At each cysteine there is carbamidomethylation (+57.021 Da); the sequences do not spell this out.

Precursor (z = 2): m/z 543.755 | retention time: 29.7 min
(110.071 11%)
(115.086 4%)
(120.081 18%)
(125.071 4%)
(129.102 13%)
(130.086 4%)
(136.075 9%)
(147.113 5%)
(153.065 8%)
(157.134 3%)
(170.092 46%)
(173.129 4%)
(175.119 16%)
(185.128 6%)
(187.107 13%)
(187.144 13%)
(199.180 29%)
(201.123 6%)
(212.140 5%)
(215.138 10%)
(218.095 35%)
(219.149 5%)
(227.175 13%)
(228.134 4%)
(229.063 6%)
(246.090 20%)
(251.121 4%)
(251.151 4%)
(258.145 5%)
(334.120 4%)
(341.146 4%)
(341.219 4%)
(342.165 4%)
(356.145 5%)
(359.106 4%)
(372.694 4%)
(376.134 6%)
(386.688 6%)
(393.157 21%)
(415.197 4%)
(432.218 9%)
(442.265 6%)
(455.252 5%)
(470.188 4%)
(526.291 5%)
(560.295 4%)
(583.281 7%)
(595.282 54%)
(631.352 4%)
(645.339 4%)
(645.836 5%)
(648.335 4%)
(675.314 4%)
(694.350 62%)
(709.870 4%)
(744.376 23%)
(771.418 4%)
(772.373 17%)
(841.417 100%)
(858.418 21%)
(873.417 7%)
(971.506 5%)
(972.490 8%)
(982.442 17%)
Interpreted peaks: 120.081 F immonium; 136.075 Y immonium; 175.119 y(1); 218.095 a(2); 229.063 b(2)-NH3; 246.090 b(2); 376.134 b(3)-NH3; 393.157 b(3); 432.218 y(3); 595.282 y(4); 694.350 y(5); 841.417 y(6)
Best hit: NMFVYQER
Probability correct: 99%
PTMs: none; Formula: C48H71N13O14S; Intensity explained: 46%; Bonds covered: 5 of 7; From protein: KICSTOR complex protein SZT2 (SZT2, Q5T011); Protein positions: 2081-2088; Taxon: Homo sapiens; Observed mass: 1085.495 Da; Order taken from the database: N1-M2, Q6-E7

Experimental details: Species sampled: Homo sapiens. Enzyme used for proteolysis: trypsin. Fragmentation used: HCD.